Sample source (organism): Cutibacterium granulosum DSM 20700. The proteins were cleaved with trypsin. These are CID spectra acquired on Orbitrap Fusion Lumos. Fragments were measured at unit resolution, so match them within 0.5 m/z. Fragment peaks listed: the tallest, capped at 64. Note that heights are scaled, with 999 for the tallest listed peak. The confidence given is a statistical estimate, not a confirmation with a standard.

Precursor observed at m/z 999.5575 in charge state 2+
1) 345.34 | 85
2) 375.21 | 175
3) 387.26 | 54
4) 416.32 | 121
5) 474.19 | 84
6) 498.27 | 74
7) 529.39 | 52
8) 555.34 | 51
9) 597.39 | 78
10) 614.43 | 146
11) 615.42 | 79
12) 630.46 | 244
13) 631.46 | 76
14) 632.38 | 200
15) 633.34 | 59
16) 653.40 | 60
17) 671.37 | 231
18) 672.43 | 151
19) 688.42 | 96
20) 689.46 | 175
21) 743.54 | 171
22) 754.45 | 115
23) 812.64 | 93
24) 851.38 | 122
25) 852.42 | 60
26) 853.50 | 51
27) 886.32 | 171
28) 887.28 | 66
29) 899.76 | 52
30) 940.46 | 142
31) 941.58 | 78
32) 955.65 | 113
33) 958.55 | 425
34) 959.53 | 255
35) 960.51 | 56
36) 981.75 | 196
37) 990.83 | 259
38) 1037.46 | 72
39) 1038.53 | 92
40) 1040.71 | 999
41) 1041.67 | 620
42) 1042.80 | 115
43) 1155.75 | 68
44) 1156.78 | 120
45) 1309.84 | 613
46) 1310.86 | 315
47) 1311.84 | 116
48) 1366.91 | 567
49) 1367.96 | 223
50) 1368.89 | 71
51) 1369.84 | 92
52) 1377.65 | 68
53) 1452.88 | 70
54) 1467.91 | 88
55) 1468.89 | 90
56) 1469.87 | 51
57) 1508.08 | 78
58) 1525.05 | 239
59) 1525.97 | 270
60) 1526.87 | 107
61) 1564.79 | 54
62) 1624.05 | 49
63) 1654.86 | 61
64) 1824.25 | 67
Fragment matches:
y3+ 345.34
b3+ 375.21
y4+ 416.32
b4+ 474.19
y5+ 529.39
b6-H2O+ 614.43
y6+ 630.46
y6+ 13C 631.46
b6+ 632.38
b6+ 13C 633.34
b7-H2O+ 671.37
b7+ 689.46
y7+ 743.54
y17++ 812.64
y18++ 886.32
b10-H2O+ 940.46
b10+ 958.55
b10+ 13C 959.53
p-H2O++ 990.83
b11-H2O+ 1037.46
b11-NH3+ 1038.53
y10+ 1040.71
y10+ 13C 1041.67
y11+ 1155.75
y13+ 1309.84
y13+ 13C 1310.86
y14+ 1366.91
y14+ 13C 1367.96
b15-NH3+ 1452.88
y15+ 1467.91
y15+ 13C 1468.89
b15+ 1469.87
y16+ 1525.05
y16+ 13C 1525.97
b16-H2O+ 1564.79
y17+ 1624.05
b19+ 1824.25
Ranked matches:
1. VQFVGTGPGDPSLLTIAAVR (0.99)
Molecular formula: C90H148N24O27; Calculated monoisotopic mass: 1997.0946 Da; Error: +2.9 ppm; Cleavages seen: 14 of 19; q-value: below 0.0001; Measured neutral mass: 1997.100 Da; Stretches of unproven order: V1-Q2, P8-G9, P11-L13, A18-V19